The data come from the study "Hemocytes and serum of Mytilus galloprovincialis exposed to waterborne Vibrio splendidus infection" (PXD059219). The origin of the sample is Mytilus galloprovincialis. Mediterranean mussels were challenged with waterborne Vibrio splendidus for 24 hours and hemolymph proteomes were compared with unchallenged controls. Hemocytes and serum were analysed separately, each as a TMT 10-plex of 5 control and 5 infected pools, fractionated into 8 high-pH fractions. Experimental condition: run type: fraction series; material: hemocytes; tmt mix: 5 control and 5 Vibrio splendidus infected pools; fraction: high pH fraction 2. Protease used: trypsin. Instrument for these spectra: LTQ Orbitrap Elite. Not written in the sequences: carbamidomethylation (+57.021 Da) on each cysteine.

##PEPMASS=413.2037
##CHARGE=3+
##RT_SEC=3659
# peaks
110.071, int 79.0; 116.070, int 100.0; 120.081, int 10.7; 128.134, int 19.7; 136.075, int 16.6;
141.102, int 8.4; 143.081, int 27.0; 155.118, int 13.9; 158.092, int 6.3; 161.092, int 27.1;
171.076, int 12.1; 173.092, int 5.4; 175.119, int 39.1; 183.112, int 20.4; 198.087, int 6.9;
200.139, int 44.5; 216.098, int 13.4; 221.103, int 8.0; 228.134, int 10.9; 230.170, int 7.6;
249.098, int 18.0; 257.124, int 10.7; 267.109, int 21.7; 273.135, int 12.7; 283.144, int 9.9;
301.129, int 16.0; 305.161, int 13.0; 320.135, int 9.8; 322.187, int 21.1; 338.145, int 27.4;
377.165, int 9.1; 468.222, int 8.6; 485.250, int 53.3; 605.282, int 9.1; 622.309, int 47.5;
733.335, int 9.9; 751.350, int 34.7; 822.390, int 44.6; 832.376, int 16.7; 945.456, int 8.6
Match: STNLAEHYFR
Certainty: 99%
Modifications: none | Mass error: +0.4 ppm | Intensity explained: 70% | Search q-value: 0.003 | Source protein: EF-hand domain-containing protein (MGAL_10B081051, A0A8B6GHX8) | Position in protein: 61-70 | Species: Mytilus galloprovincialis | Stretches of unproven order: S1-L4
Labelled peaks:
175.12 y1
322.19 y2
485.25 y3
622.31 y4
751.35 y5
822.39 y6
158.09 y1-NH3
305.16 y2-NH3
468.22 y3-NH3
605.28 y4-NH3
733.34 y5-H2O
171.08 b2-H2O
161.09 a2
198.09 int. TN-H2O
200.14 int. NL-CO
216.10 int. TN
228.13 int. NL
249.10 int. EH-H2O
267.11 int. EH
273.14 int. HY-CO
301.13 int. HY
320.14 int. AEH-H2O
338.15 int. AEH
110.07 immonium H
120.08 immonium F
136.08 immonium Y